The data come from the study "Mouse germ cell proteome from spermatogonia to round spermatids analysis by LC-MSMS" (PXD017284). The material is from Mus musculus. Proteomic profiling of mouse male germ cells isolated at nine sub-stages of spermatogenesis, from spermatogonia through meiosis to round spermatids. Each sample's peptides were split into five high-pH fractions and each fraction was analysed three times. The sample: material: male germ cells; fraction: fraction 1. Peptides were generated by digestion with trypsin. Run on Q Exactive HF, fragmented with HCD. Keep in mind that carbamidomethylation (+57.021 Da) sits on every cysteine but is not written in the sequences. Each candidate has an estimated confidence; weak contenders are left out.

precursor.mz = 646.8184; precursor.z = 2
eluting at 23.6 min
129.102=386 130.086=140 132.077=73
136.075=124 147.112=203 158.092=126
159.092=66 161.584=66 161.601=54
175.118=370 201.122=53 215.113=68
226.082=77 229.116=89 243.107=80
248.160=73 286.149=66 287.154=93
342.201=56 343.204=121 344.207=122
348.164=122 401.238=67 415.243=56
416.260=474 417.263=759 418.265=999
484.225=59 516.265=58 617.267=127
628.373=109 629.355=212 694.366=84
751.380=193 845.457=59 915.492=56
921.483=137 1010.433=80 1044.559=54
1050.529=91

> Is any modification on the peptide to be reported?
No reportable modification.

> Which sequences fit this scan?
NQEGLGPIGHDR (near certain)

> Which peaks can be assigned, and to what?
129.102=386 [n/a] 130.086=140 [n/a] 132.077=73 [n/a]
136.075=124 [n/a] 147.112=203 [n/a] 158.092=126 [y1-NH3]
159.092=66 [n/a] 161.584=66 [n/a] 161.601=54 [n/a]
175.118=370 [y1] 201.122=53 [n/a] 215.113=68 [a2]
226.082=77 [b2-NH3] 229.116=89 [n/a] 243.107=80 [b2]
248.160=73 [n/a] 286.149=66 [n/a] 287.154=93 [n/a]
342.201=56 [n/a] 343.204=121 [n/a] 344.207=122 [n/a]
348.164=122 [n/a] 401.238=67 [n/a] 415.243=56 [n/a]
416.260=474 [n/a] 417.263=759 [n/a] 418.265=999 [n/a]
484.225=59 [y4] 516.265=58 [n/a] 617.267=127 [n/a]
628.373=109 [n/a] 629.355=212 [n/a] 694.366=84 [y6]
751.380=193 [y7] 845.457=59 [n/a] 915.492=56 [n/a]
921.483=137 [y9] 1010.433=80 [n/a] 1044.559=54 [n/a]
1050.529=91 [y10]